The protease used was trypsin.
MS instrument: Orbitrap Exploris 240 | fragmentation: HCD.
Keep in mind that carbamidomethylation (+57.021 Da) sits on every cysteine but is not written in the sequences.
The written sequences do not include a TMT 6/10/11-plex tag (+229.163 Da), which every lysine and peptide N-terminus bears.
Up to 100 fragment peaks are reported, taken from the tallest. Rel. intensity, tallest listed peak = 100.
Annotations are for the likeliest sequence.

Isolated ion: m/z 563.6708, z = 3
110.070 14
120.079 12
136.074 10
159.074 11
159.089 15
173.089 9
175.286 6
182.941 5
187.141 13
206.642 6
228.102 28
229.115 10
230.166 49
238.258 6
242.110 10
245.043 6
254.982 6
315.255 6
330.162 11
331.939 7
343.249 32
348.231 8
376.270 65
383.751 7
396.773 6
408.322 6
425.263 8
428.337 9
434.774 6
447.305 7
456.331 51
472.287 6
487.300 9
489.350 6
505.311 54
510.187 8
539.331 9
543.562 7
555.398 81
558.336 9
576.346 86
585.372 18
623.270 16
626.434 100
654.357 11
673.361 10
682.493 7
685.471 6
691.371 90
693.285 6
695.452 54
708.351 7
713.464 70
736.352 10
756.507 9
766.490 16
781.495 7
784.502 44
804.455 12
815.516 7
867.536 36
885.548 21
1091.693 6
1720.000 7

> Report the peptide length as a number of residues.
Residues: 12.

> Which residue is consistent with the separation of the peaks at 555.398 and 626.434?
The gap equals 71.036 and corresponds to alanine (A), which has a residue mass of 71.037.

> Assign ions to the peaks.
int AS at 159.07; int AT at 173.09; int LD at 229.12; tag ion at 230.17; a1 at 315.26; int TLD at 330.16; b1 at 343.25; y1 at 376.27; a2 at 428.34; b2 at 456.33; y2-H2O at 487.30; y2 at 505.31; b3 at 555.40; y3-H2O at 558.34; y3 at 576.35; b4 at 626.43; y4-H2O at 673.36; a5 at 685.47; y4 at 691.37; b5-H2O at 695.45; b5 at 713.46; a6 at 756.51; b6-H2O at 766.49; b6 at 784.50; y5 at 804.46; b7-H2O at 867.54; b7 at 885.55

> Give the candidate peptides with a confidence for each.
LIVASATLDAEK 99%

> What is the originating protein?
Probable ATP-dependent RNA helicase DHX35 (Dhx35, A2ACQ1), residues 204 to 215.

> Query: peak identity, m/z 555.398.
m/z: 555.398 | Ion: b3 | Description: the first 3 residues (LIV), charge 1+